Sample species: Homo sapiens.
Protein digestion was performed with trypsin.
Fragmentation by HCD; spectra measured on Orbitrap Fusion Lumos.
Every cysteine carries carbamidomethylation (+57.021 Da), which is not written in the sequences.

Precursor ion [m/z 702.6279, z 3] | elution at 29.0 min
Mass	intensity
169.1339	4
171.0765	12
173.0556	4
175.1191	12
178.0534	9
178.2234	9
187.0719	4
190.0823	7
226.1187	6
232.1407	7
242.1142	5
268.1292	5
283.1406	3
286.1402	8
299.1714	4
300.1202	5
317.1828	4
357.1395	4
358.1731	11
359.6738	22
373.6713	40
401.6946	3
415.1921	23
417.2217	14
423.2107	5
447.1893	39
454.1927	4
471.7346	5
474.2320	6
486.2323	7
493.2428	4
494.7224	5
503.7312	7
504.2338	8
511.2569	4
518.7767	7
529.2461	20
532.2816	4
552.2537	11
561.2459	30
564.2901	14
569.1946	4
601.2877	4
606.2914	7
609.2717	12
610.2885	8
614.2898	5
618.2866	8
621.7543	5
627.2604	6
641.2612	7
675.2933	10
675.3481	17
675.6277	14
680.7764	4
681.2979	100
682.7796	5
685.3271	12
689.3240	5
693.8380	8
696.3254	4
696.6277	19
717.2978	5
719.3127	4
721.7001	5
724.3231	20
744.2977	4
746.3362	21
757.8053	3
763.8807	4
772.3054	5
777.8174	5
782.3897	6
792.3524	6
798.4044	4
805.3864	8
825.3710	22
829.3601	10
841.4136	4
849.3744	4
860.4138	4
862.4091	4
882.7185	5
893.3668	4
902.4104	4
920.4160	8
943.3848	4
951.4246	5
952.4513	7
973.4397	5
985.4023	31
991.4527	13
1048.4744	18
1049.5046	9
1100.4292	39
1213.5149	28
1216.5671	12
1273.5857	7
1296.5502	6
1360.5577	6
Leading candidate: RHEEGHM(ox)LN(deam)CTCFGQGR
Match probability: 0.99
Mods: oxidation on M7 and deamidation on N9
Formula: C83H128N30O29S3
Mass error: -0.3 ppm
Bonds covered: 13 of 16
Protein: Fibronectin (FN1, P02751)
Organism: Homo sapiens
Measured neutral mass: 2104.862 Da
Peaks accounted for: y1 at 175.12, y2 at 232.14, b6^2 at 373.67, y4 at 417.22, b3 at 423.21, b7^2 at 447.19, b8-18^2 at 494.72, b8^2 at 503.73, b8^2 isotope at 504.23, b4 at 552.25, b9^2 at 561.25, y5 at 564.29, b5 at 609.27, b10^2 at 641.26, y11^2 at 680.78, precursor-64^3 at 681.30, b11-18^2 at 682.78, precursor-18^3 at 696.63, y6 at 724.32, b6 at 746.34, y13^2 at 777.82, y7 at 825.37, b7 at 893.37, y8 at 985.40, y9 at 1100.43, y10 at 1213.51, y11-64 at 1296.55, y11 at 1360.56